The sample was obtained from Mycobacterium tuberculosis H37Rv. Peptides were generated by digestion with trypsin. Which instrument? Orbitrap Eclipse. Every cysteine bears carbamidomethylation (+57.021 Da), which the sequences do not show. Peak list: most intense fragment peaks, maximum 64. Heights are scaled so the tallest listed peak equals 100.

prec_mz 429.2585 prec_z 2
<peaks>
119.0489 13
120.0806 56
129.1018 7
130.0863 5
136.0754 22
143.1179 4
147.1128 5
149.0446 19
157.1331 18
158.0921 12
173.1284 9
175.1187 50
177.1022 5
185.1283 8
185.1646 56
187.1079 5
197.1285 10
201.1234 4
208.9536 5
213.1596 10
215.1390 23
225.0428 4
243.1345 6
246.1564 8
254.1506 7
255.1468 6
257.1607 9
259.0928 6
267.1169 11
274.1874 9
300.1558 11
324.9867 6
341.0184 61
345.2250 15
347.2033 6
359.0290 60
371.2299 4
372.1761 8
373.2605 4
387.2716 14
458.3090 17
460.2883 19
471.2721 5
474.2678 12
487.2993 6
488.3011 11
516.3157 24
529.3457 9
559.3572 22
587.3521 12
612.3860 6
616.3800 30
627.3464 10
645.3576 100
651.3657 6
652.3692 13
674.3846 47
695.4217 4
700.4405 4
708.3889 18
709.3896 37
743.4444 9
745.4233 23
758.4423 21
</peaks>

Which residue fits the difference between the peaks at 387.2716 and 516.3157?
Gap of 129.0441 observed, consistent with residue mass 129.0426 for glutamate (E).

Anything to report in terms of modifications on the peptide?
No reportable modification.

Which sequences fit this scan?
VIEELVR (prob. 0.99)

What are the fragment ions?
158.09 [y1-NH3]; 175.12 [y1]; 185.16 [a2]; 213.16 [b2]; 257.16 [y2-NH3]; 274.19 [y2]; 372.18 [internal-IEE]; 387.27 [y3]; 516.32 [y4]; 627.35 [y5-H2O]; 645.36 [y5]; 758.44 [y6]
Likely interfering peptide: LADVLTAR (2+, m/z 429.76): 185.13 [b2]; 246.16 [y2]; 300.16 [b3]; 347.20 [y3]; 460.29 [y4]; 559.36 [y5]; 674.38 [y6]; 745.42 [y7]